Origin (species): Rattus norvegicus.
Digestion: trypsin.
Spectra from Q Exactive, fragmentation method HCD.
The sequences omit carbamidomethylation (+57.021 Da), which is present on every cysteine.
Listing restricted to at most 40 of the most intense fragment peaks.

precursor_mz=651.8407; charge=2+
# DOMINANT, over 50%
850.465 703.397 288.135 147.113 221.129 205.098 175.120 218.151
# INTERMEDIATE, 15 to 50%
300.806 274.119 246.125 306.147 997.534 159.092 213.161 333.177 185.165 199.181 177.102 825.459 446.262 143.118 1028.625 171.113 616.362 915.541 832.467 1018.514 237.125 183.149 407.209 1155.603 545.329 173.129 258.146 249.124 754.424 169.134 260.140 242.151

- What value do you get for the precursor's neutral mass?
  Multiplying (m/z − 1.00728) by 2 gives a neutral mass of 1301.667 Da.

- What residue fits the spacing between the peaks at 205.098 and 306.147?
  The interval measures 101.049 and matches threonine (T), residue mass 101.048.

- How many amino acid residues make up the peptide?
  Length: 12 residues.

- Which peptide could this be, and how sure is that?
  FGTFFSAVIDAK (confidence 0.99)

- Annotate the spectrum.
  143.12 internal AV-CO, 147.11 y1, 171.11 internal AV, 177.10 a2, 185.17 internal VI-CO, 205.10 b2, 213.16 internal VI, 218.15 y2, 221.13 internal TF-CO, 249.12 internal TF, 258.15 internal SAV, 288.14 b3-H2O, 306.15 b3, 333.18 y3, 446.26 y4, 545.33 y5, 616.36 y6, 703.40 y7, 850.47 y8, 997.53 y9, 1155.60 y11

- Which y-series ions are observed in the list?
  y1, y2, y3, y4, y5, y6, y7, y8, y9 and y11.

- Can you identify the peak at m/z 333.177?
  That's y3 at m/z 333.177, in other words the last 3 residues (DAK), charge 1+.

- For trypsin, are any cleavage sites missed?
  The peptide contains none.